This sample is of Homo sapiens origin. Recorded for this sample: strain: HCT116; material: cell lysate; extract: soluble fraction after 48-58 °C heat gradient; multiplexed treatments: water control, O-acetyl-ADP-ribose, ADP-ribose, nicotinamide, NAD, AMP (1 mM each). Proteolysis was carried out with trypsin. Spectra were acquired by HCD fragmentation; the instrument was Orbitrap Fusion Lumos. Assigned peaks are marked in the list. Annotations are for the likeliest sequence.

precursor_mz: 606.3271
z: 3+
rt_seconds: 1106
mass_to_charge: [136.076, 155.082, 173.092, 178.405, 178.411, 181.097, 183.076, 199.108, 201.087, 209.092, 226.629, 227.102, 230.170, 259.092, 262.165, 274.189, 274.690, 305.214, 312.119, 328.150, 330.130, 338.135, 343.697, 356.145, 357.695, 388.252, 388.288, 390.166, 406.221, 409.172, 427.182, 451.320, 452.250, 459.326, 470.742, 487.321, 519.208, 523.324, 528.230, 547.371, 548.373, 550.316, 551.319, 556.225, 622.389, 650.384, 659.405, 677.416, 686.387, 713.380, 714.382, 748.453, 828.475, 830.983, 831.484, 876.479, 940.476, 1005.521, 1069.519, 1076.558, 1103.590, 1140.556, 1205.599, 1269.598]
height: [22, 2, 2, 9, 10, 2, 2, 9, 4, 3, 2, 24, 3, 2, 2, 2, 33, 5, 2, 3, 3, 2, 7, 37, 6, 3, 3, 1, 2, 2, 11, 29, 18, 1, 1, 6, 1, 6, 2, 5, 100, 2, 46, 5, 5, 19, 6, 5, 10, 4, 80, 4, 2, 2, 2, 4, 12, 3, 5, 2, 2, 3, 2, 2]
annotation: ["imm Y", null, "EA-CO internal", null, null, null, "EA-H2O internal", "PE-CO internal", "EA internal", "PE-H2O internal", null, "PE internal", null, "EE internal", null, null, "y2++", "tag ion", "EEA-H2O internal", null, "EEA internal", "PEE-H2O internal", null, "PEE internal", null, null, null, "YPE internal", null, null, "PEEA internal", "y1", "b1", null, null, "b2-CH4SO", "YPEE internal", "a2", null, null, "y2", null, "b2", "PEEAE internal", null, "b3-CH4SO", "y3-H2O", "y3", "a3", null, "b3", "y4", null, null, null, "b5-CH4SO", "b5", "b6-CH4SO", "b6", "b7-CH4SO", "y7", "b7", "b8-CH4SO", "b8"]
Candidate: (+304.21)-M(+15.99)VYPEEAEPK(+304.21)
Estimated probability: 0.99
Competing matches: none
Formula: C69[13C]14H131N13[15N]4O25S; Calculated mass: 1815.9574 Da; Mass error: +1.1 ppm; Backbone bonds with an ion: 8 of 9; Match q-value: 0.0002; Protein's organism: Homo sapiens; Measured neutral mass: 1815.959 Da; Cleavage: one end was not made by the enzyme